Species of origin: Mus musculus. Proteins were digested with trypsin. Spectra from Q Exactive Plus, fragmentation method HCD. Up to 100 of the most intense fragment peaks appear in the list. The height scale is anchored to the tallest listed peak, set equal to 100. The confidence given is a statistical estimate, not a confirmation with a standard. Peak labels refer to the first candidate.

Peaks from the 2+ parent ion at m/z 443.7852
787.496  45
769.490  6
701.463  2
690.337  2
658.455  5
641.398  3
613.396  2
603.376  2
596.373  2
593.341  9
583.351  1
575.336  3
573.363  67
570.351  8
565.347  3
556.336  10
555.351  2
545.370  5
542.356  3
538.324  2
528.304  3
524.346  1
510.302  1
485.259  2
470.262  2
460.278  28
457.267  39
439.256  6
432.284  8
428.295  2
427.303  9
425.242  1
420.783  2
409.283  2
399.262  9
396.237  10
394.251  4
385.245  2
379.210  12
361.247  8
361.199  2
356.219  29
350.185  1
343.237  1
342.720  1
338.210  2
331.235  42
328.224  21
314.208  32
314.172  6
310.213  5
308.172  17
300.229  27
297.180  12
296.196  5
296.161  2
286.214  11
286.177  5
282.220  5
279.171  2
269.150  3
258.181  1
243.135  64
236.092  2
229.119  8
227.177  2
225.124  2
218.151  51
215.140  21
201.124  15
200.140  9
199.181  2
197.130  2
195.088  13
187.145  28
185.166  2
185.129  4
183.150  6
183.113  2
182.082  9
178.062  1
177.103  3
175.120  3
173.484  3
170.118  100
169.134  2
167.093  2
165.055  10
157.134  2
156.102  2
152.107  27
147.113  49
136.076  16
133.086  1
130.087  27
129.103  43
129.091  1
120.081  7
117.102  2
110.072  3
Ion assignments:
  147.11 y1+ +K
  218.15 y2+ +A
  331.24 y3+ +L
  460.28 y4+ +E
  573.36 y5+ +L
  787.50 y6+ +K[+86.0368]
  394.25 y6++
  314.21 b2+ +VK[+86.0368]
  556.34 b4+ +LE
  129.10 y1-H2O+
  130.09 y1-NH3+
  200.14 y2-H2O+
  201.12 y2-NH3+
  555.35 y5-H2O+
  769.49 y6-H2O+
  385.25 y6-H2O++
  296.20 b2-H2O+
  297.18 b2-NH3+
  409.28 b3-H2O+
  538.32 b4-H2O+
  286.21 a2+
  296.16 ELA-H2O internal
  314.17 ELA internal
  338.21 LEL-H2O internal
  356.22 LEL internal
  439.26 K[+86.0368]LE-H2O internal
  457.27 K[+86.0368]LE internal
  570.35 K[+86.0368]LEL internal
Best hit: VK[+86.0368]LELAK (0.90)
Modifications: hydroxyisobutyrylation on K2; Calculated mass: 885.5535 Da; Mass error: +2.6 ppm; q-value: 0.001; Neutral mass: 885.556 Da; Residues whose order the peaks leave open: none